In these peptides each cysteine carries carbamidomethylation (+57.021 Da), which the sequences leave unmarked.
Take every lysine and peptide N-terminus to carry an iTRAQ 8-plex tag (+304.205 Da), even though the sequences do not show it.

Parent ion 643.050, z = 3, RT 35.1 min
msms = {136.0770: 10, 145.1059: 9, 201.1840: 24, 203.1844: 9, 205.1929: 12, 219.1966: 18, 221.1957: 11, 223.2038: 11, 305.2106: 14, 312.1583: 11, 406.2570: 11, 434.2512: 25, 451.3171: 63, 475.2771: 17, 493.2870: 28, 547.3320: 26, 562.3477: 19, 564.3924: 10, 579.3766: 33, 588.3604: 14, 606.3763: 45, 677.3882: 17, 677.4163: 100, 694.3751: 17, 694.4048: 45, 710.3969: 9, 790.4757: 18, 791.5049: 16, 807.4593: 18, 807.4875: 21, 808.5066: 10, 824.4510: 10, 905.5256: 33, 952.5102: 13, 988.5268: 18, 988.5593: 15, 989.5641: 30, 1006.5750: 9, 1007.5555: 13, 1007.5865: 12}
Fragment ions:
| m/z | ion |
|---|---|
| 451.3171 | y1 +K |
| 564.3924 | y2 +L |
| 434.2512 | b1 +E |
| 547.3320 | b2 +I |
| 710.3969 | b3 +Y |
| 824.4510 | b4 +N |
| 952.5102 | b5 +Q |
| 406.2570 | a1 |
| 136.0770 | imm. Y |
| 305.2106 | tag ion |
Suggested sequence: EIYNQVNVVLK - 0.99
Modifications: only the fixed ones; Matched intensity: 23%; Bonds covered: 7 of 10; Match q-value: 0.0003; From protein: CYFIP related Rac1 interactor B (CYRIB, A0ABI7WMQ5); Location: 112-122; Organism: Felis catus; Order not fixed by the main ion series: V6-V9

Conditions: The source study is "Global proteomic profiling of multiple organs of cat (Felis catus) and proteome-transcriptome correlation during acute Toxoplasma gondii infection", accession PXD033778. The biological source of the sample is Felis catus. Experimental condition: time: 7 days post-infection. Protein digestion was performed with trypsin. Acquisition instrument: TripleTOF 5600.